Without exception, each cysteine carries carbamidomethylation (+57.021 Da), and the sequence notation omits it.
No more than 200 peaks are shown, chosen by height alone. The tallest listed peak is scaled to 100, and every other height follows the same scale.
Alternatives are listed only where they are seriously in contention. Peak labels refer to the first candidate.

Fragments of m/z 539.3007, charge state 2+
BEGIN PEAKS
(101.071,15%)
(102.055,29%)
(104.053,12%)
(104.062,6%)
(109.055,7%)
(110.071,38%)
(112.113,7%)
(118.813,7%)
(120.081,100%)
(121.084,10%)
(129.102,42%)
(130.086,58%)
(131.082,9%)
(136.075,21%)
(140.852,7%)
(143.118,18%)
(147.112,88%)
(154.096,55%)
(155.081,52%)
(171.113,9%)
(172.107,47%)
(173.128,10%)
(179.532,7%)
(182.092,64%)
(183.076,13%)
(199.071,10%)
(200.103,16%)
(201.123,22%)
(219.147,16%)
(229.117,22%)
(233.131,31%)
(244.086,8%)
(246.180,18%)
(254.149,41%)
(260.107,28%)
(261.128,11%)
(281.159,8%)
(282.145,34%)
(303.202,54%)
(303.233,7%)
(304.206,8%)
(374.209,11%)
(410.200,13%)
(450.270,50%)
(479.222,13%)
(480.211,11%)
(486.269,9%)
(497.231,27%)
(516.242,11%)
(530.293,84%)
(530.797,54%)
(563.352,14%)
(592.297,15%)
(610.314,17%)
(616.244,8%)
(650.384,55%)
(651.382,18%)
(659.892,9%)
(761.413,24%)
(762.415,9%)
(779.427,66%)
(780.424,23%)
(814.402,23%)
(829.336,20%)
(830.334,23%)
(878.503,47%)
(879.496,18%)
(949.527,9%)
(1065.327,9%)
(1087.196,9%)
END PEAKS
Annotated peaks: a1 (101.071) | E immonium (102.055) | F immonium (120.081) | F immonium 13C (121.084) | y1-H2O (129.102) | y1-NH3 (130.086) | int AV-CO (143.118) | y1 (147.112) | int AV (171.113) | a2 (172.107) | int SI-CO (173.128) | b2-H2O (182.092) | b2-NH3 (183.076) | b2 (200.103) | int SI (201.123) | int VE (229.117) | y2 (246.180) | b3-H2O (281.159) | b3-NH3 (282.145) | y3 (303.202) | y3 13C (304.206) | b4-H2O (410.200) | y4 (450.270) | b5-H2O (497.231) | prec-H2O 2+ (530.293) | prec-H2O 2+ 13C (530.797) | y5 (563.352) | b6-H2O (610.314) | y6 (650.384) | y6 13C (651.382) | y7-H2O (761.413) | y7-H2O 13C (762.415) | y7 (779.427) | y7 13C (780.424) | b8-H2O (814.402) | y8 (878.503) | y9 (949.527)
Match: QAVESIFGVK (prob. 0.99)
Modifications: none | Molecular formula: C49H80N12O15 | Precursor mass error: +0.2 ppm | Intensity explained: 69% | Measured neutral mass: 1076.587 Da | Order not fixed by the main ion series: none

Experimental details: Digestion was done with trypsin. Run on Q Exactive, fragmented with HCD.